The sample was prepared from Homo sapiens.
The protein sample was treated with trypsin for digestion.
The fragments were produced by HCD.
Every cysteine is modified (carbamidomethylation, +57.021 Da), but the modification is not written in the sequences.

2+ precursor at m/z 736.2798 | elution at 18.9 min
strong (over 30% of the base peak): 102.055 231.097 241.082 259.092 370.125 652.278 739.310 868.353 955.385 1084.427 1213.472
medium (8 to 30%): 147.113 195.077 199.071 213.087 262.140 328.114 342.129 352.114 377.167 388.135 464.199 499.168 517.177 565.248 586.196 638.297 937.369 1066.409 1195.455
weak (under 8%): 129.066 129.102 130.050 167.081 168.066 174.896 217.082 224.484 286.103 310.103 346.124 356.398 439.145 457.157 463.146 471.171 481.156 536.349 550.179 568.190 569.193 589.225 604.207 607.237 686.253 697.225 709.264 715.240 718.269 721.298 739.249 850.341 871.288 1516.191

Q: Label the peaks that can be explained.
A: y(1) 147.11, y(2) 262.14, y(3) 377.17, y(4) 464.20, y(5) 565.25, y(6) 652.28, y(7) 739.31, y(8) 868.35, y(9) 955.39, y(10) 1084.43, y(11) 1213.47, y(11)^2 607.24, b(2) 259.09, b(3) 388.14, b(4) 517.18, b(5) 604.21, y(1)-H2O 129.10, y(7)-H2O 721.30, y(8)-H2O 850.34, y(9)-H2O 937.37, y(10)-H2O 1066.41, y(11)-H2O 1195.46, b(2)-H2O 241.08, b(3)-H2O 370.13, b(4)-H2O 499.17, b(5)-H2O 586.20, b(6)-H2O 715.24, a(1) 102.06, a(2) 231.10, internal ES-H2O 199.07, internal ES 217.08, internal EES-H2O 328.11, internal EES 346.12

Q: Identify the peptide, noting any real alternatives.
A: EEEESESSTSDDK [confident]

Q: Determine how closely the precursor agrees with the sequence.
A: m/z calculated: 736.2814. Resulting error: -2.1 ppm.

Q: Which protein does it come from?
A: Transcription termination factor 4, mitochondrial (MTERF4, Q7Z6M4), residues 323 to 335.

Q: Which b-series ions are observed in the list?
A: b2, b3, b4 and b5.